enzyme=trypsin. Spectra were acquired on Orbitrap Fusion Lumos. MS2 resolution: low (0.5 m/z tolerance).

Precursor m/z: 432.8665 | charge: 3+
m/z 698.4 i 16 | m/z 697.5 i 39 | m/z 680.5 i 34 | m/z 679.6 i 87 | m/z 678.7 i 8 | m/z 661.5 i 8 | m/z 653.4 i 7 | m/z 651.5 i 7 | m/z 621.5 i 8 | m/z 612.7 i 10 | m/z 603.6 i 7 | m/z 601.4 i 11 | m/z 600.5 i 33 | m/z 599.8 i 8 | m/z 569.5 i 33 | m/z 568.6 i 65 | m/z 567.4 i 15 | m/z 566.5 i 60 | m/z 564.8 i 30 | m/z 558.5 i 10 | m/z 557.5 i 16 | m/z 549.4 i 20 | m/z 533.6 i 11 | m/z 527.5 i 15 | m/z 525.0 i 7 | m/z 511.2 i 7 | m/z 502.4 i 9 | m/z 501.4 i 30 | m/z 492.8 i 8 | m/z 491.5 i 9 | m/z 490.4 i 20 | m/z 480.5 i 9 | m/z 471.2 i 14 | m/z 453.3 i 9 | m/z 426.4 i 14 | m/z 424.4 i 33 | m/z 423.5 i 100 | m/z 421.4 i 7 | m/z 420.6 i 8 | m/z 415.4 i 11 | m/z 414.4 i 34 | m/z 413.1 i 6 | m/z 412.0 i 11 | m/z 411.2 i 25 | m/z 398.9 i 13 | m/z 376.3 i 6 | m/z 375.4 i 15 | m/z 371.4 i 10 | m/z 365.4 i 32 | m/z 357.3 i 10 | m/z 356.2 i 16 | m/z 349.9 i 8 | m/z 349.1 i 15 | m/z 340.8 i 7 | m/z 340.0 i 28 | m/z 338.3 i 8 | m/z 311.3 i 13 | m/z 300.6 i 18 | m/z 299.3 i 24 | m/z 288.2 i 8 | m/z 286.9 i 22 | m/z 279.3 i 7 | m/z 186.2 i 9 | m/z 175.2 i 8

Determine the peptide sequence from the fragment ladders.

The neutral mass is 1295.578 Da for the 3+ precursor at m/z 432.8665.

y-ion ladder, read starting at the C-terminus, from H2O plus a proton (19.018):
y1 175.2: +156.2 = R
y2 338.3: +163.1 = Y
y3 453.3: +115.0 = D
y4 568.6: +115.3 = D
y5 697.5: +128.9 = E
Taking the last y ion from MH+ leaves 599.1 = an open gap

b ions read from the N-terminal end; the starting point is a proton (1.007):
b? 501.4: +500.4 = an open gap
b? 600.5: +99.1 = V

So far the sequence reads [gap 500.4]VEDDYR, with masses in place of the unread parts.

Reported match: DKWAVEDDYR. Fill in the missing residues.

DKWA weighs 500.238, for the gap of 500.4.
Whole peptide: calculated 1295.578 Da, measured 1295.578.

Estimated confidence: 99%
Fragment annotation: 175.2: y1; 338.3: y2; 453.3: y3; 568.6: y4; 697.5: y5; 398.9: y6++; 527.5: y8++; 501.4: b4; 600.5: b5; 365.4: b6++; 480.5: b8++; 502.4: b4 isotope; 601.4: b5 isotope; 698.4: y5 isotope